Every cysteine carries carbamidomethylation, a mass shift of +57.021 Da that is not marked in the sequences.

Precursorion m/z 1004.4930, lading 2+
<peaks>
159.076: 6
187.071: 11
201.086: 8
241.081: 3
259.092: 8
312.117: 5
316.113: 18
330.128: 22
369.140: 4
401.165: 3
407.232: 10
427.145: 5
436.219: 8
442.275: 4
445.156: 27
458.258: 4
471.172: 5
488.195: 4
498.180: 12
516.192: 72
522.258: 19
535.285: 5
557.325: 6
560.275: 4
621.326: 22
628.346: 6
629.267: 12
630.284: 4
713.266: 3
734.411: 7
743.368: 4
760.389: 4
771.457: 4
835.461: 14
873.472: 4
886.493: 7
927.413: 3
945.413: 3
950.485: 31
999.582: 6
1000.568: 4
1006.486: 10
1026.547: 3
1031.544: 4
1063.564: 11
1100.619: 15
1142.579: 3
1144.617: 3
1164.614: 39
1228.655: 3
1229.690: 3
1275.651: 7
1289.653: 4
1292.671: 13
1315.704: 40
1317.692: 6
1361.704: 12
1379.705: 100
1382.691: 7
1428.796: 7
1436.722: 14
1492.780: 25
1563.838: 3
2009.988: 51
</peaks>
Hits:
  DAEEAISQTIDTIVDM(ox)IK, probability 99%
Mods: oxidation on M16 | Elemental formula: C84H142N20O34S | Calculated mass: 2006.9718 Da | Error: -0.2 ppm | Backbone bonds with an ion: 14 of 17 | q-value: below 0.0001 | Protein match: Collagen alpha-1(VI) chain (COL6A1, P12109) | Location: 223-240 | Taxon: Homo sapiens | Precursor neutral mass: 2006.971 Da | Order not fixed by the main ion series: D1-A2, M16-K18
What each peak is: 159.076 = a2; 187.071 = b2; 201.086 = int AE; 241.081 = int EE-H2O; 259.092 = int EE; 312.117 = int AEE-H2O; 316.113 = b3; 330.128 = int AEE; 401.165 = int AEEA; 407.232 = y3; 427.145 = b4-H2O; 445.156 = b4; 458.258 = y4-CH4SO; 488.195 = a5; 498.180 = b5-H2O; 516.192 = b5; 522.258 = y4; 557.325 = y5-CH4SO; 621.326 = y5; 734.411 = y6; 771.457 = y7-CH4SO; 835.461 = y7; 927.413 = b9-H2O; 945.413 = b9; 950.485 = y8; 1063.564 = y9; 1100.619 = y10-CH4SO; 1164.614 = y10; 1275.651 = y11-NH3; 1292.671 = y11; 1315.704 = y12-CH4SO; 1361.704 = y12-H2O; 1379.705 = y12; 1428.796 = y13-CH4SO; 1492.780 = y13; 1563.838 = y14

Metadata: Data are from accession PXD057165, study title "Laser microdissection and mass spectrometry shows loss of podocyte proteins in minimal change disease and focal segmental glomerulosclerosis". Taxonomy: Homo sapiens. The sample: material: kidney glomeruli (laser-microdissected, FFPE biopsy); clinical group: membranous nephropathy. Protease for the digest: trypsin. The mass spectrometer was Q Exactive.